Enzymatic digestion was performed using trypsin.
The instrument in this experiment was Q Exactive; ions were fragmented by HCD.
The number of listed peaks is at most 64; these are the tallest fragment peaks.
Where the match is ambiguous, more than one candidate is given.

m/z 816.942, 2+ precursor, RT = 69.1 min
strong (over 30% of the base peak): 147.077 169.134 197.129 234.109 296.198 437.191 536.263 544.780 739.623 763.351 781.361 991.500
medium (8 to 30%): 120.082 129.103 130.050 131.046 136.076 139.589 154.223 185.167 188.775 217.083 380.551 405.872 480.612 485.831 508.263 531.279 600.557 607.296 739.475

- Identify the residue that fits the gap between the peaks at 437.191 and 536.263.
  The two peaks differ by 99.072; this matches valine (V), residue mass 99.068.

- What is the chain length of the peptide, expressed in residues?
  The peptide is 16 residues long.

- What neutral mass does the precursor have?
  The m/z less the proton mass (1.00728), all multiplied by 2, is 1631.869 Da.

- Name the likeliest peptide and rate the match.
    NGQHVASSPIPVVISQ, probability 99%

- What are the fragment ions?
  130.050 y1-NH3 | 147.077 y1 | 169.134 int PV-CO | 197.129 int PV | 217.083 y2-NH3 | 234.109 y2 | 296.198 int PVV | 437.191 b4 | 508.263 a5 | 536.263 b5 | 544.780 b11++ | 607.296 b6 | 763.351 b8-H2O | 781.361 b8 | 991.500 b10

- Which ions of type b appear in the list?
  b4, b5, b6, b8, b10 and b11.

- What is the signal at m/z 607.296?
  m/z 607.296 is due to b6, that is, the first 6 residues (NGQHVA), charge 1+.